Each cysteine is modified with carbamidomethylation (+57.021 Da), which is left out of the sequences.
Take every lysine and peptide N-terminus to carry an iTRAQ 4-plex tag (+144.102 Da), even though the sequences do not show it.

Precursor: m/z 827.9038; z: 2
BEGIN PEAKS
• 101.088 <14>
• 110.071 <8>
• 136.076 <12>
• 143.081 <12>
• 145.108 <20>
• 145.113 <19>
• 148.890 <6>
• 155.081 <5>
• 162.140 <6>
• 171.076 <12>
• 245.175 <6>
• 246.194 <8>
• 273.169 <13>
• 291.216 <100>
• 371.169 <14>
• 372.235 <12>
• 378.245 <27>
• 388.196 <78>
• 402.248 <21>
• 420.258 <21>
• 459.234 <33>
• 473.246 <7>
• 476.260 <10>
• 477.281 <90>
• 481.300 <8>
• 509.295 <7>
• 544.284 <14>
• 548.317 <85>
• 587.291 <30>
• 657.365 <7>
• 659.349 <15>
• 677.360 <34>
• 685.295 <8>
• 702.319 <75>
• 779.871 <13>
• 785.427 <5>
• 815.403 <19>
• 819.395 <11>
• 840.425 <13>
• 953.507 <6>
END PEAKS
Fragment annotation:
| m/z | ion |
|---|---|
| 291.216 | y1 |
| 420.258 | y2 |
| 477.281 | y3 |
| 548.317 | y4 |
| 677.360 | y5 |
| 840.425 | y6 |
| 953.507 | y7 |
| 273.169 | b1 |
| 388.196 | b2 |
| 459.234 | b3 |
| 587.291 | b4 |
| 702.319 | b5 |
| 815.403 | b6 |
| 402.248 | y2-H2O |
| 659.349 | y5-H2O |
| 371.169 | b2-NH3 |
| 685.295 | b5-NH3 |
| 245.175 | a1 |
| 819.395 | parent-NH3^2 |
| 136.076 | imm(Y) |
Match: QDAQDLYEAGEK (confidence 99%)
Mass error: -9.6 ppm
Explained intensity: 76%
Bonds covered: 11 of 11
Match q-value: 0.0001
Taxon: Homo sapiens
Measured neutral mass: 1653.793 Da

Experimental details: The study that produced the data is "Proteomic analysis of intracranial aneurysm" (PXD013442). The sample is from Homo sapiens. Recorded for this sample: material: brain vessel tissue; groups in itraq mix: control and three intracranial aneurysm subgroups (pooled). Proteolysis: trypsin. Measured on LTQ Orbitrap (HCD).